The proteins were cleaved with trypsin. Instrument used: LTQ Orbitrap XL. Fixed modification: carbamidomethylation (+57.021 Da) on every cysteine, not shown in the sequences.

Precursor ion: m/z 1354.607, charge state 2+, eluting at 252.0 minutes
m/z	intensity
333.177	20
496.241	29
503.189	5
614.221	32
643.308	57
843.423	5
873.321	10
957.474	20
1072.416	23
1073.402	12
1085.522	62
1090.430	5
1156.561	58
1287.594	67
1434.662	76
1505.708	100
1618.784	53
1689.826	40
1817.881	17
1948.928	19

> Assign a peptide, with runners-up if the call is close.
{"EQMNEQMQALAFMAGANSIFYGEK": "99%"}

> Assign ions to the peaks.
y14 (1505.708); y13 (1434.662); y12 (1287.594); y10 (1085.522); y11 (1156.561); y5 (643.308); y15 (1618.784); y16 (1689.826); b5-H2O (614.221); y4 (496.241); b9-H2O (1072.416); y8 (957.474); y3 (333.177); y18 (1948.928); y17 (1817.881); b9-NH3 (1073.402); b7-H2O (873.321); y7 (843.423); b9 (1090.430); b4 (503.189)

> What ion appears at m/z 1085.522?
The ion at m/z 1085.522 is y10, corresponding to the last 10 residues (GANSIFYGEK), charge 1+.

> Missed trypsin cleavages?
No, none.

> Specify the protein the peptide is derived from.
Biotin synthase (bioB, Q88QX2), residues 272 to 295.